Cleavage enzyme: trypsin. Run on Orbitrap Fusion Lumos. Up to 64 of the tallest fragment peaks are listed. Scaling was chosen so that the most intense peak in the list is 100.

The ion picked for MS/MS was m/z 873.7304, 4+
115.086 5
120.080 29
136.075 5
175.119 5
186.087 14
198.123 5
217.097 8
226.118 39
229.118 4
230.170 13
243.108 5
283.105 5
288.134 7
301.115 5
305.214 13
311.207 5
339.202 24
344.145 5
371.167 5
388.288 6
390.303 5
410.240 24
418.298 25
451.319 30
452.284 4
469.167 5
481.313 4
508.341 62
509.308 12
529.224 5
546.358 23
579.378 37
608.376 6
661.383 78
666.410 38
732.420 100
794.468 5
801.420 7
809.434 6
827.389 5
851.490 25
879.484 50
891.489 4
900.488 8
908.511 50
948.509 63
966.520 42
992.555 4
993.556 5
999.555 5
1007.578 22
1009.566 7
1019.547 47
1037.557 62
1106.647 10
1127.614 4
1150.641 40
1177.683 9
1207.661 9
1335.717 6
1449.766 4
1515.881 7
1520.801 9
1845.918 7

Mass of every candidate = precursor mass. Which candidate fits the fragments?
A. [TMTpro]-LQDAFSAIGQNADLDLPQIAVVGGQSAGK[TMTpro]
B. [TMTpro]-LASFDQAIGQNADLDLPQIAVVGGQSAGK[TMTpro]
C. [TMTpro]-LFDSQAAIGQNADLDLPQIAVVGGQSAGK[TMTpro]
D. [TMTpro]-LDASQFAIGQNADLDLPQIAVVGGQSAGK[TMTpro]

A
Matched b and y ions stand at 23 for A, 19 for B, 19 for C and 19 for D.

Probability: 0.99
Assignments:
120.080  immonium F
186.087  GQ internal
198.123  PQ-CO internal
226.118  PQ internal
229.118  DL internal
243.108  QN internal
301.115  NAD internal
305.214  tag ion
339.202  LPQ internal
344.145  DLD internal
371.167  GQNA internal
390.303  a1
410.240  PQIA internal
418.298  b1
451.319  y1
452.284  LPQI internal
508.341  y2
509.308  PQIAV internal
546.358  b2
579.378  y3
608.376  PQIAVV internal
661.383  b3
666.410  y4
732.420  b4
794.468  y5
851.490  y6
879.484  b5
891.489  y7-NH3
908.511  y7
948.509  b6-H2O
966.520  b6
1007.578  y8
1009.566  a7
1019.547  b7-H2O
1037.557  b7
1106.647  y9
1150.641  b8
1177.683  y10
1207.661  b9
1335.717  b10
1449.766  b11
1515.881  y13
1520.801  b12
1845.918  b15-H2O